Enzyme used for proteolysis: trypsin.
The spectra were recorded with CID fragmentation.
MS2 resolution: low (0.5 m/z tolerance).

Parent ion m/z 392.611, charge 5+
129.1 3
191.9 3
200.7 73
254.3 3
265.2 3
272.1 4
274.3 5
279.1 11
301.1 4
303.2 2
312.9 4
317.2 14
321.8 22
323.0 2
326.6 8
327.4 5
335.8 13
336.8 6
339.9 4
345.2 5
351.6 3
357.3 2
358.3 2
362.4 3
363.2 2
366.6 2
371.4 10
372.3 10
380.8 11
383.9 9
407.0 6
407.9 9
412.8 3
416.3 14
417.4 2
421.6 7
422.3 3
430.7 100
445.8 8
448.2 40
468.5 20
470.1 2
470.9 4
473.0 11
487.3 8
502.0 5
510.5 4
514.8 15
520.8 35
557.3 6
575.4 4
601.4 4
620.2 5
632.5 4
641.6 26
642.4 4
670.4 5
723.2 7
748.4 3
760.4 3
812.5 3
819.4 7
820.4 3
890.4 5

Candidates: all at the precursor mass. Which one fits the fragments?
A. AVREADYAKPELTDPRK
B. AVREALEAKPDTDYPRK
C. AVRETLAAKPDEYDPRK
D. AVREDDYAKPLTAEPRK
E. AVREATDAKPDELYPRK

Answer C: AVRETLAAKPDEYDPRK. b and y ions with a match: 11 for A, 8 for B, 20 for C, 10 for D and 9 for E.

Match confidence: very high
Fragment matches: y11+++ at 430.7 | y3++ at 200.7 | b14+++ at 520.8 | b12++ at 641.6 | y12+++ at 468.5 | b6++ at 335.8 | b5++ at 279.1 | b7++ at 371.4 | b5+ at 557.3 | b6+ at 670.4 | b9++ at 470.9 | b8+ at 812.5 | y2+ at 303.2